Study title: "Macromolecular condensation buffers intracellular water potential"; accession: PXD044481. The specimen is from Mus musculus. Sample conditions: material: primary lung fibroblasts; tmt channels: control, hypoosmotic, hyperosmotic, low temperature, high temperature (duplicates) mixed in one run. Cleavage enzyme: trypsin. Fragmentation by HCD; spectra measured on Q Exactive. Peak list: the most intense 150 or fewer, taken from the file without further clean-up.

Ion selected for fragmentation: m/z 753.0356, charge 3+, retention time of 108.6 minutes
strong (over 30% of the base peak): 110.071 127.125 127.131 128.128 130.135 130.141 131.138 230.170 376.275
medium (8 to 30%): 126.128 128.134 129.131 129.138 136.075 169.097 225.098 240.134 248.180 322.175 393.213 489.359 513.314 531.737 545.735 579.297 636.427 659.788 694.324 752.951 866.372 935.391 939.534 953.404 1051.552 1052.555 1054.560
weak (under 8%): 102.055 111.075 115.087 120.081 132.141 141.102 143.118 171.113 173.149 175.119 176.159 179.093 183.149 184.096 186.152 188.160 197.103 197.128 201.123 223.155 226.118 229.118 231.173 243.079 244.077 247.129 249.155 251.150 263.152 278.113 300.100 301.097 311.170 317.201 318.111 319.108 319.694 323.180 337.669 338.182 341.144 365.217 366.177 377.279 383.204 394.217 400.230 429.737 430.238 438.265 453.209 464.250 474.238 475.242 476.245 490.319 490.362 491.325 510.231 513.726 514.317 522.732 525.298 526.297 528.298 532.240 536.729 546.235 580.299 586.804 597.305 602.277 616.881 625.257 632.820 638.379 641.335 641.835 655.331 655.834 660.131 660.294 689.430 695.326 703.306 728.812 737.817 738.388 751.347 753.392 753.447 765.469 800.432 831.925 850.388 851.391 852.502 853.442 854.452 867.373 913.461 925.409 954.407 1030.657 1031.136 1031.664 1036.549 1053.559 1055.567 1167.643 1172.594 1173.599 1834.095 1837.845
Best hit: [TMT6plex]-SFDN[Deamidated]GDSHLDSSEFLK[TMT6plex]
Estimated confidence: very high, 99%
Elemental formula: C93[13C]8H151N21[15N]2O35
Theoretical neutral mass: 2256.0952 Da
Backbone bonds with an ion: 14 of 15
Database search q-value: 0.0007
Protein: Follistatin-related protein 1 (Fstl1, Q62356)
Location: 153-168
Observed mass: 2256.085 Da
Residues whose order the peaks leave open: F2-D3
Explained peaks:
ion	m/z
imm E	102.055
imm H	110.071
imm H iso1	111.075
imm F	120.081
reporter	126.128
reporter	127.125
reporter	127.131
reporter	128.128
reporter	128.134
reporter	129.131
reporter	129.138
reporter	130.135
reporter	130.141
reporter	131.138
reporter iso1	132.141
int. SH-CO	197.103
int. LD-CO	201.123
int. HL-CO	223.155
int. SH	225.098
int. LD	229.118
whole tag	230.170
whole tag iso1	231.173
int. HL	251.150
b1	317.201
int. SHL	338.182
int. HLD	366.177
y1	376.275
y1 iso1	377.279
int. DSHL	453.209
y2	489.359
y2 iso1	490.362
b8-H2O 2+	536.729
b8 2+	545.735
b8 2+ iso1	546.235
b3	579.297
b3 iso1	580.299
b9 2+	602.277
y3	636.427
b10 2+	659.788
b10 2+ iso1	660.294
b4	694.324
b4 iso1	695.326
b11 2+	703.306
b12-H2O 2+	737.817
b5	751.347
y4	765.469
y5	852.502
b6	866.372
b6 iso1	867.373
a7	925.409
b7-H2O	935.391
y6	939.534
b7	953.404
b7 iso1	954.407
y7-H2O	1036.549
y7	1054.560
y7 iso1	1055.567
y8	1167.643